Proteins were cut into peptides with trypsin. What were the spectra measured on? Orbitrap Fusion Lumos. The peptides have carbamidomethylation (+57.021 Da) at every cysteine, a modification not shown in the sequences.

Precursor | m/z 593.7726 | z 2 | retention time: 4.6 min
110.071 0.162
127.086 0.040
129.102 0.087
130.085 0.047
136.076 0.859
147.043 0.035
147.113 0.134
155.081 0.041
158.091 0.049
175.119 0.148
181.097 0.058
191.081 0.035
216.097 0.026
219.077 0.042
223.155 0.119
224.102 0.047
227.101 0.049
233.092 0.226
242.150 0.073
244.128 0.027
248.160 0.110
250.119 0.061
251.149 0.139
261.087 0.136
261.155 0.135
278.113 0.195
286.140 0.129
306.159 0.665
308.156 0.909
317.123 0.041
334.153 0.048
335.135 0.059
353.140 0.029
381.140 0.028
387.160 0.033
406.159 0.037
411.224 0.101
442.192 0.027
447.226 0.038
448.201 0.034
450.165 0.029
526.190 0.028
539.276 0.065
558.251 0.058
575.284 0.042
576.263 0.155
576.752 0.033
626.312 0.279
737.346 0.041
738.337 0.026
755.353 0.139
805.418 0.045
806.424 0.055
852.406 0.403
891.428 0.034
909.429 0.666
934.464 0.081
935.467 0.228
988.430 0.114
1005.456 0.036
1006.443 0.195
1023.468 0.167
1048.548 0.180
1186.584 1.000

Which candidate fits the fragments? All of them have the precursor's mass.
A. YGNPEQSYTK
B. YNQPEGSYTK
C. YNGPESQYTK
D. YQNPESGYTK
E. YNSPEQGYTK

C, YNGPESQYTK.

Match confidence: confident
Ions assigned: {"GP-CO internal": 127.086, "y1-H2O": 129.102, "y1-NH3": 130.085, "Imm-Y": 136.076, "y1": 147.113, "GP internal": 155.081, "SQ internal": 216.097, "PE internal": 227.101, "y2": 248.160, "a2": 250.119, "b2-NH3": 261.087, "b2": 278.113, "b3-H2O": 317.123, "b3": 335.135, "y3": 411.224, "PESQ internal": 442.192, "y4": 539.276, "y5": 626.312, "y6-H2O": 737.346, "y6": 755.353, "y7": 852.406, "y8": 909.429, "y9-H2O": 1005.456, "y9-NH3": 1006.443, "y9": 1023.468}